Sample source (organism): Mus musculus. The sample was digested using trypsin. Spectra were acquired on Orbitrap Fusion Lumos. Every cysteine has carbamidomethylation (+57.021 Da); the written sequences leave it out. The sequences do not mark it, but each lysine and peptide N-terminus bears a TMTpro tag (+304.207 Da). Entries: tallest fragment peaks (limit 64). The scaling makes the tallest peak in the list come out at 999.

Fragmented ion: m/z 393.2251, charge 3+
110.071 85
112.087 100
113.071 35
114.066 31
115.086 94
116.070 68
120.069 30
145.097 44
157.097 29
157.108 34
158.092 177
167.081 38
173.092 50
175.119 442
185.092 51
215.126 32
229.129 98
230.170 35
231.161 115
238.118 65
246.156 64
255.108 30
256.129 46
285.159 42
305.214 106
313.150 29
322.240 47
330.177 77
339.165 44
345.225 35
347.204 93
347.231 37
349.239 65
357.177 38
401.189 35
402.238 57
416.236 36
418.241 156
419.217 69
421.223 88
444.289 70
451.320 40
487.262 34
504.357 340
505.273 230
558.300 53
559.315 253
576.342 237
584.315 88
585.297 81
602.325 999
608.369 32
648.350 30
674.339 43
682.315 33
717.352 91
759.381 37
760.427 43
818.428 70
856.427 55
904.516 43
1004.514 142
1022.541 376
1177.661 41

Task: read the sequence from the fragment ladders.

A neutral mass of 1176.653 Da follows from the precursor at m/z 393.2251 with charge 3+.

With water plus a proton (19.018) as the starting point, the y ladder from the C-terminus reads:
y1 175.119: +156.101 = R
y2 246.156: +71.037 = A
y3 347.204: +101.048 = T
y4 418.241: +71.037 = A
y5 505.273: +87.032 = S
y6 602.325: +97.052 = P
y7 717.352: +115.027 = D
Beyond the last y ion, up to the whole peptide (MH+): 460.31 = R with the terminal +304.21

b series, N-terminal residue first, counted from a proton (1.007):
b2 576.342: +575.335 = a mass that would fit D + R, after taking off the terminal +304.21
b4 760.427: +184.085 = a mass that would fit P + S

matched_peptide = RDPSATAR; calculated_mass = 1176.654 Da.

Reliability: 99%
Fragment matches: y6 (602.325), y1 (175.119), b2-NH3 (559.315), b2 (576.342), y5 (505.273), y1-NH3 (158.092), y4 (418.241), b1^2 (231.161), whole tag (305.214), imm. R-NH3 (112.087), y2-NH3 (229.129), y3 (347.204), y7 (717.352), y6-H2O (584.315), y6-NH3 (585.297), y3-NH3 (330.177), int(PSA-H2O) (238.118), y2 (246.156), int(PS) (185.092), int(AT) (173.092), int(PSA) (256.129), int(AT-CO) (145.097), b4 (760.427), parent (1177.661), int(PS-H2O) (167.081), int(PSAT) (357.177), b5^2 (416.236), y1-H2O (157.108), y5-H2O (487.262), int(PS-CO) (157.097)